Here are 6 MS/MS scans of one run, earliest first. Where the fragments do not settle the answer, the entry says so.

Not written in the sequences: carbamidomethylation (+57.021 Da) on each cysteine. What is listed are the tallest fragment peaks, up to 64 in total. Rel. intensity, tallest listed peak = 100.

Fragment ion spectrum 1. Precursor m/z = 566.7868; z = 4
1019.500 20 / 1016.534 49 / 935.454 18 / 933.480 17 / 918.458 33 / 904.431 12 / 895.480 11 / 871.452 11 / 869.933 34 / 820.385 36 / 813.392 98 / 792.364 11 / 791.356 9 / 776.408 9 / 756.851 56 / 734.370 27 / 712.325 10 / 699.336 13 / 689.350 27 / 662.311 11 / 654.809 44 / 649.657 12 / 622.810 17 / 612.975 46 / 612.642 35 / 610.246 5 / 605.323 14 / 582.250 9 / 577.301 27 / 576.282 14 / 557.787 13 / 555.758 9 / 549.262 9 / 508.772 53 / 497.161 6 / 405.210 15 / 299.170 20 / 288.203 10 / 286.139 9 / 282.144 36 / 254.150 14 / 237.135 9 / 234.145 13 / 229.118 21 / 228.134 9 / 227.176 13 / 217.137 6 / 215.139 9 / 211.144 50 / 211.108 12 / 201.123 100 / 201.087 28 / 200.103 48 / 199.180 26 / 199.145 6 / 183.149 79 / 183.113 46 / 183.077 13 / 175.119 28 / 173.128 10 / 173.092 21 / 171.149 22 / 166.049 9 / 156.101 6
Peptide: EVAQPLIDEDHPGKETVTER selected as M+1 (high)
Cleavages seen: 12 of 19
Protein: SH3 domain-containing protein (TRIADDRAFT_59818, B3S6I6)
Fragment ions:
1019.500 20 <?> / 1016.534 49 <y9> / 935.454 18 <?> / 933.480 17 <?> / 918.458 33 <y16++> / 904.431 12 <?> / 895.480 11 <?> / 871.452 11 <?> / 869.933 34 <y15++> / 820.385 36 <?> / 813.392 98 <y14++> / 792.364 11 <?> / 791.356 9 <?> / 776.408 9 <?> / 756.851 56 <y13++> / 734.370 27 <y6> / 712.325 10 <?> / 699.336 13 <y12++> / 689.350 27 <?> / 662.311 11 <?> / 654.809 44 <?> / 649.657 12 <?> / 622.810 17 <?> / 612.975 46 <y16+++ 13C> / 612.642 35 <y16+++> / 610.246 5 <?> / 605.323 14 <y5> / 582.250 9 <?> / 577.301 27 <y10++> / 576.282 14 <?> / 557.787 13 <?> / 555.758 9 <?> / 549.262 9 <?> / 508.772 53 <y9++> / 497.161 6 <DEDH internal> / 405.210 15 <y3> / 299.170 20 <VAQ internal> / 288.203 10 <?> / 286.139 9 <?> / 282.144 36 <b3-H2O> / 254.150 14 <?> / 237.135 9 <?> / 234.145 13 <?> / 229.118 21 <b2> / 228.134 9 <?> / 227.176 13 <LI internal> / 217.137 6 <?> / 215.139 9 <?> / 211.144 50 <PL internal> / 211.108 12 <b2-H2O> / 201.123 100 <a2> / 201.087 28 <?> / 200.103 48 <AQ internal> / 199.180 26 <LI-CO internal> / 199.145 6 <?> / 183.149 79 <PL-CO internal> / 183.113 46 <?> / 183.077 13 <?> / 175.119 28 <y1> / 173.128 10 <?> / 173.092 21 <?> / 171.149 22 <?> / 166.049 9 <?> / 156.101 6 <?>

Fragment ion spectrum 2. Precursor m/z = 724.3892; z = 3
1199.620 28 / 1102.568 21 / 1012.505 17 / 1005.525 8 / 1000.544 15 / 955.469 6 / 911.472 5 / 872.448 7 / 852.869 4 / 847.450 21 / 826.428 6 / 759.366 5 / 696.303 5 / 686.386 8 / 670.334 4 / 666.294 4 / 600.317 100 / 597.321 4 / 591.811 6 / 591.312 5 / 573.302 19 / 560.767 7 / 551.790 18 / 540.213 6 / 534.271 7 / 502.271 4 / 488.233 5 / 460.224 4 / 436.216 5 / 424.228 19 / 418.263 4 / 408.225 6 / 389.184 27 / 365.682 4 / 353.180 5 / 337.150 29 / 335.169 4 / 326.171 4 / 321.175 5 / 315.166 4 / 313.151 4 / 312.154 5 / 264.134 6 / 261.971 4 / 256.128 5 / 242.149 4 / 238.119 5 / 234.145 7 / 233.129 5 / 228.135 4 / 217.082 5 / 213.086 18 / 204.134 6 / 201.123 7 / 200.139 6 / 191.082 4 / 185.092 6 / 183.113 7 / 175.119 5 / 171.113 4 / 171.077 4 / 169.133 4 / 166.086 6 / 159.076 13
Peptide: DAPYQLAIVPPSAPNTTISSK selected as M+1 (fairly high)
Cleavages seen: 8 of 20
Protein: Protein phosphatase (TRIADDRAFT_54668, B3RSN4)
Fragment ions:
1199.620 28 <y12> / 1102.568 21 <y11> / 1012.505 17 <?> / 1005.525 8 <y10> / 1000.544 15 <?> / 955.469 6 <?> / 911.472 5 <?> / 872.448 7 <b8> / 852.869 4 <?> / 847.450 21 <y8> / 826.428 6 <?> / 759.366 5 <b7> / 696.303 5 <?> / 686.386 8 <PYQLAI internal> / 670.334 4 <?> / 666.294 4 <?> / 600.317 100 <y12++> / 597.321 4 <?> / 591.811 6 <y12-NH3++> / 591.312 5 <y12-H2O++> / 573.302 19 <PYQLA internal> / 560.767 7 <?> / 551.790 18 <y11++> / 540.213 6 <?> / 534.271 7 <?> / 502.271 4 <?> / 488.233 5 <?> / 460.224 4 <?> / 436.216 5 <?> / 424.228 19 <y8++> / 418.263 4 <?> / 408.225 6 <?> / 389.184 27 <PYQ internal> / 365.682 4 <?> / 353.180 5 <PPSA internal> / 337.150 29 <?> / 335.169 4 <?> / 326.171 4 <?> / 321.175 5 <y3> / 315.166 4 <?> / 313.151 4 <PNT internal> / 312.154 5 <?> / 264.134 6 <?> / 261.971 4 <?> / 256.128 5 <a3> / 242.149 4 <QL internal> / 238.119 5 <?> / 234.145 7 <y2> / 233.129 5 <?> / 228.135 4 <?> / 217.082 5 <?> / 213.086 18 <?> / 204.134 6 <?> / 201.123 7 <IS internal> / 200.139 6 <?> / 191.082 4 <?> / 185.092 6 <PS internal> / 183.113 7 <IS-H2O internal> / 175.119 5 <?> / 171.113 4 <?> / 171.077 4 <?> / 169.133 4 <?> / 166.086 6 <?> / 159.076 13 <a2>

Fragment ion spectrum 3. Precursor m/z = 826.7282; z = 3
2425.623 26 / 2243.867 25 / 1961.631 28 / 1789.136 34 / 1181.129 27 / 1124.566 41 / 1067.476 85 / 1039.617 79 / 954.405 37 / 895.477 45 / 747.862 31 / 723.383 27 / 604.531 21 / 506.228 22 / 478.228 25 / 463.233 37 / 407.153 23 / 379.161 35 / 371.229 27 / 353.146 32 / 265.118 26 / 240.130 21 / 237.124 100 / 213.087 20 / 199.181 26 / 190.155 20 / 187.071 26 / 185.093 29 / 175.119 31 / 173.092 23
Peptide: TYNVDYQVPDSAGTATAFLCGVK selected as M+1 (fairly high)
Cleavages seen: 8 of 22
Protein: Alkaline phosphatase (TRIADDRAFT_22012, B3RR73)
Fragment ions:
2425.623 26 <?> / 2243.867 25 <?> / 1961.631 28 <?> / 1789.136 34 <?> / 1181.129 27 <?> / 1124.566 41 <y11> / 1067.476 85 <?> / 1039.617 79 <?> / 954.405 37 <?> / 895.477 45 <y8> / 747.862 31 <y15++> / 723.383 27 <y6> / 604.531 21 <?> / 506.228 22 <?> / 478.228 25 <b4> / 463.233 37 <y4> / 407.153 23 <DYQ internal> / 379.161 35 <b3> / 371.229 27 <?> / 353.146 32 <?> / 265.118 26 <b2> / 240.130 21 <?> / 237.124 100 <a2> / 213.087 20 <?> / 199.181 26 <?> / 190.155 20 <?> / 187.071 26 <?> / 185.093 29 <?> / 175.119 31 <?> / 173.092 23 <?>

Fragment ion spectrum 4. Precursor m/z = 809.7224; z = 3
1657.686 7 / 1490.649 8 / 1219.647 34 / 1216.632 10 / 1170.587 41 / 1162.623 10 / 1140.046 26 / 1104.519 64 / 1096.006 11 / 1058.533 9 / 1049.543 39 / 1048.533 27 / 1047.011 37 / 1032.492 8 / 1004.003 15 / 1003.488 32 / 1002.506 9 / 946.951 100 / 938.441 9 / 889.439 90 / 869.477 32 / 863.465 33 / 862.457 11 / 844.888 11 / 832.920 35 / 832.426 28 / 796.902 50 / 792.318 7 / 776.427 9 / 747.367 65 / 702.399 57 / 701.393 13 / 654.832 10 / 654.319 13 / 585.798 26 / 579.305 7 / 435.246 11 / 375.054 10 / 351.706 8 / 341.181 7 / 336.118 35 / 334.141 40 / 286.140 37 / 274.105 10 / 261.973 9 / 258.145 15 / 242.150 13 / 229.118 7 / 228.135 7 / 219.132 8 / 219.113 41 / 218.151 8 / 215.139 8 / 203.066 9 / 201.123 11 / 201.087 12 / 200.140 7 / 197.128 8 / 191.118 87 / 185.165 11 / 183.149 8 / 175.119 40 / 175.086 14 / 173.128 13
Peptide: FADSLDNAVWTNQFDSVANRR selected as M+1 (high)
Cleavages seen: 12 of 20
Protein: Cysteine synthase 1 (TRIADDRAFT_50088, B3RT96)
Fragment ions:
1657.686 7 <?> / 1490.649 8 <?> / 1219.647 34 <?> / 1216.632 10 <?> / 1170.587 41 <?> / 1162.623 10 <?> / 1140.046 26 <y20++> / 1104.519 64 <y19++> / 1096.006 11 <y19-NH3++> / 1058.533 9 <?> / 1049.543 39 <?> / 1048.533 27 <?> / 1047.011 37 <y18++> / 1032.492 8 <?> / 1004.003 15 <?> / 1003.488 32 <y17++> / 1002.506 9 <?> / 946.951 100 <y16++> / 938.441 9 <y16-NH3++> / 889.439 90 <y15++> / 869.477 32 <?> / 863.465 33 <?> / 862.457 11 <?> / 844.888 11 <?> / 832.920 35 <?> / 832.426 28 <y14++> / 796.902 50 <y13++> / 792.318 7 <?> / 776.427 9 <?> / 747.367 65 <y12++> / 702.399 57 <y6> / 701.393 13 <?> / 654.832 10 <?> / 654.319 13 <y11++> / 585.798 26 <?> / 579.305 7 <?> / 435.246 11 <?> / 375.054 10 <?> / 351.706 8 <y6++> / 341.181 7 <?> / 336.118 35 <?> / 334.141 40 <b3> / 286.140 37 <?> / 274.105 10 <ADS internal> / 261.973 9 <?> / 258.145 15 <SVA internal> / 242.150 13 <?> / 229.118 7 <LD internal> / 228.135 7 <?> / 219.132 8 <?> / 219.113 41 <b2> / 218.151 8 <?> / 215.139 8 <?> / 203.066 9 <DS internal> / 201.123 11 <SL internal> / 201.087 12 <?> / 200.140 7 <?> / 197.128 8 <?> / 191.118 87 <a2> / 185.165 11 <?> / 183.149 8 <?> / 175.119 40 <y1> / 175.086 14 <?> / 173.128 13 <SL-CO internal>

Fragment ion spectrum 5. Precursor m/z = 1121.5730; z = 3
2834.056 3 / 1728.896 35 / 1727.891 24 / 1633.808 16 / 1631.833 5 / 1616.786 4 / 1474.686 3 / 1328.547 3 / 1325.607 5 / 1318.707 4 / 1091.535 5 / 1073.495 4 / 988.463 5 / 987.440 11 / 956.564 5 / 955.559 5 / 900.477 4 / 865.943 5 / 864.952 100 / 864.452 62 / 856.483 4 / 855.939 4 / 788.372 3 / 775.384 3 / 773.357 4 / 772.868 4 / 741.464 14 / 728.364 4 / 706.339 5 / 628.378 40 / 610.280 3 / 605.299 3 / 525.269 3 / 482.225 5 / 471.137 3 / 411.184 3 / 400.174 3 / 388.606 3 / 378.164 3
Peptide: KDDVLNFASTPTTTAAPPSEAQ[Deamidated]YVDIPISGVR selected as M+1 (medium); or KDDVLNFASTPTTTAAPPSEAQYVDIPISGVR selected as M+2 (very low)
A deamidated peptide is hard to tell from a heavier isotope of the unmodified one.
Protein: Acetyltransferase component of pyruvate dehydrogenase complex (TRIADDRAFT_50632, B3S488)
Fragment ions (first sequence):
2834.056 3 <?> / 1728.896 35 <y16> / 1727.891 24 <?> / 1633.808 16 <b16> / 1631.833 5 <y15> / 1616.786 4 <b16-NH3> / 1474.686 3 <b14-NH3> / 1328.547 3 <?> / 1325.607 5 <?> / 1318.707 4 <y12> / 1091.535 5 <b10> / 1073.495 4 <?> / 988.463 5 <?> / 987.440 11 <?> / 956.564 5 <y9 13C> / 955.559 5 <y9> / 900.477 4 <y17++> / 865.943 5 <b17++> / 864.952 100 <y16++> / 864.452 62 <?> / 856.483 4 <y8> / 855.939 4 <y16-H2O++> / 788.372 3 <?> / 775.384 3 <?> / 773.357 4 <?> / 772.868 4 <b15-H2O++> / 741.464 14 <y7> / 728.364 4 <?> / 706.339 5 <?> / 628.378 40 <y6> / 610.280 3 <?> / 605.299 3 <?> / 525.269 3 <?> / 482.225 5 <PPSEA internal> / 471.137 3 <?> / 411.184 3 <?> / 400.174 3 <?> / 388.606 3 <?> / 378.164 3 <YVD internal>

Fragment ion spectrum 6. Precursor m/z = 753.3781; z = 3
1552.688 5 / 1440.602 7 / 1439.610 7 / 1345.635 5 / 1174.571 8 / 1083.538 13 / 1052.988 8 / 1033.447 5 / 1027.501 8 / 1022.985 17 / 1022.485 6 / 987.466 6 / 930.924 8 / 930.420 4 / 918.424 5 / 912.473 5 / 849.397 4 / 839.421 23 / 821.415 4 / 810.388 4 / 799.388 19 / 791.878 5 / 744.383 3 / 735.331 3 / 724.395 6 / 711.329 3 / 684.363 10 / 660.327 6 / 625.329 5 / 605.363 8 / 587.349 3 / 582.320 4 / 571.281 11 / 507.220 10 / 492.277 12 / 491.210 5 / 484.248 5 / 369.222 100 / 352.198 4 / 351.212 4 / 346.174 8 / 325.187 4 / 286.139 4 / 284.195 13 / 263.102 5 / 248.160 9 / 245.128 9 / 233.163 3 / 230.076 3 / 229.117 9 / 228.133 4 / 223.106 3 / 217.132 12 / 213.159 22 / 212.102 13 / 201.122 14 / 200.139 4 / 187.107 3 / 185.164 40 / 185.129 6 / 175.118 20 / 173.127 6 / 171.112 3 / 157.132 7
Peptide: KPAVNDVDPFFDLDISDPPR selected as M+1 (high)
Cleavages seen: 12 of 19
Protein: non-specific serine/threonine protein kinase (TRIADDRAFT_49700, B3RLT4)
Fragment ions:
1552.688 5 <?> / 1440.602 7 <?> / 1439.610 7 <?> / 1345.635 5 <b12> / 1174.571 8 <y10> / 1083.538 13 <b10> / 1052.988 8 <?> / 1033.447 5 <?> / 1027.501 8 <y9> / 1022.985 17 <?> / 1022.485 6 <?> / 987.466 6 <?> / 930.924 8 <?> / 930.420 4 <?> / 918.424 5 <?> / 912.473 5 <y8> / 849.397 4 <?> / 839.421 23 <b8> / 821.415 4 <b8-H2O> / 810.388 4 <?> / 799.388 19 <y7> / 791.878 5 <?> / 744.383 3 <?> / 735.331 3 <PFFDLD internal> / 724.395 6 <b7> / 711.329 3 <?> / 684.363 10 <y6> / 660.327 6 <?> / 625.329 5 <b6> / 605.363 8 <?> / 587.349 3 <?> / 582.320 4 <?> / 571.281 11 <y5> / 507.220 10 <DPFF internal> / 492.277 12 <?> / 491.210 5 <FDLD internal> / 484.248 5 <y4> / 369.222 100 <y3> / 352.198 4 <y3-NH3> / 351.212 4 <y3-H2O> / 346.174 8 <?> / 325.187 4 <?> / 286.139 4 <?> / 284.195 13 <?> / 263.102 5 <FD internal> / 248.160 9 <?> / 245.128 9 <PF internal> / 233.163 3 <?> / 230.076 3 <ND internal> / 229.117 9 <DL internal> / 228.133 4 <?> / 223.106 3 <?> / 217.132 12 <PF-CO internal> / 213.159 22 <?> / 212.102 13 <?> / 201.122 14 <IS internal> / 200.139 4 <?> / 187.107 3 <?> / 185.164 40 <?> / 185.129 6 <?> / 175.118 20 <y1> / 173.127 6 <IS-CO internal> / 171.112 3 <AV internal> / 157.132 7 <?>

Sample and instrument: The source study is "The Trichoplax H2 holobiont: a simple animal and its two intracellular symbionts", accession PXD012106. Origin (species): Trichoplax sp. H2. The digest was prepared with trypsin. The instrument was Q Exactive, and the fragmentation method was HCD.